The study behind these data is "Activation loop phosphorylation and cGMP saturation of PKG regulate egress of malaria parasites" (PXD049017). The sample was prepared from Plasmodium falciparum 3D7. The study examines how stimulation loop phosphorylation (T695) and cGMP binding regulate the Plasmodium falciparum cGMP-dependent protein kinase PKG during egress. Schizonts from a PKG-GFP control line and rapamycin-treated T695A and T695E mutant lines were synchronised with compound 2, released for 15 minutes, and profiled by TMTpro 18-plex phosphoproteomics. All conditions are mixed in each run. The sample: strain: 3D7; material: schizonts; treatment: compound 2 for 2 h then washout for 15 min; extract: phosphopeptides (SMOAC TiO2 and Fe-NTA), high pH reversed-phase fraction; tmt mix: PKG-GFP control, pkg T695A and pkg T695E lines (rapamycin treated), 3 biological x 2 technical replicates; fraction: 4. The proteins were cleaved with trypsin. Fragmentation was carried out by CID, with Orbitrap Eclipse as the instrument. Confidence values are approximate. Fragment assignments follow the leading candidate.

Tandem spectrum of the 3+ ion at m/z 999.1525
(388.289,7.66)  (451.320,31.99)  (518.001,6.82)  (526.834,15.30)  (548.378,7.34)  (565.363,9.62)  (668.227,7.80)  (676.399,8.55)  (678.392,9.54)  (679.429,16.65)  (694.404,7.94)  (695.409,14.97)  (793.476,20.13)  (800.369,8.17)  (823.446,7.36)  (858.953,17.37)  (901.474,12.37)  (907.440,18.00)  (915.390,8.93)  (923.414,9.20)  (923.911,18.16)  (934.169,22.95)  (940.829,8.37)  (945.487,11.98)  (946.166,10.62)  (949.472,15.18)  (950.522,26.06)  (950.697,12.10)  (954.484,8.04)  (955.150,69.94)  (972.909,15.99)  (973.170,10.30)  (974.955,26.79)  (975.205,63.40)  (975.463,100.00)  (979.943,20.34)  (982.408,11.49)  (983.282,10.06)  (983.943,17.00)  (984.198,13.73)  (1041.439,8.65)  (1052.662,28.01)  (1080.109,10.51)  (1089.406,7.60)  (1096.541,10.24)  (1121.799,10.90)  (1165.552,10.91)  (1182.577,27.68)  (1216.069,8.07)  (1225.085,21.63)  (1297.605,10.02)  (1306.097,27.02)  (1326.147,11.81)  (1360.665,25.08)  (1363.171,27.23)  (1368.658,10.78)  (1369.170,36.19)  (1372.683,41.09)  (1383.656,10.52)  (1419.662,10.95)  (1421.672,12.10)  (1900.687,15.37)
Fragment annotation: y1 (451.320), b4 (1052.662), y7 (1182.577), y13-H3PO4 2+ isotope (923.911), b10 2+ (907.440), b4 2+ (526.834), y7-NH3 (1165.552), y8 (1297.605), y2 (565.363), y13-H3PO4 2+ (923.414), y3-H2O (676.399), y5 (954.484), y3 (694.404), y4 (823.446)
Leading candidate: (+304.21)-SK(+304.21)LDNS(+79.97)HNNDNNMEENK(+304.21) (99%)
Molecular formula: C101[13C]21H199N30[15N]6O46PS
Error: +1.1 ppm
Matched intensity: 19%
Bond coverage: 8 of 16
Source protein: Zinc finger protein, putative (PF3D7_1468900, Q8IKE8)
Species: Plasmodium falciparum
Order taken from the database: S1-D4, N5-N9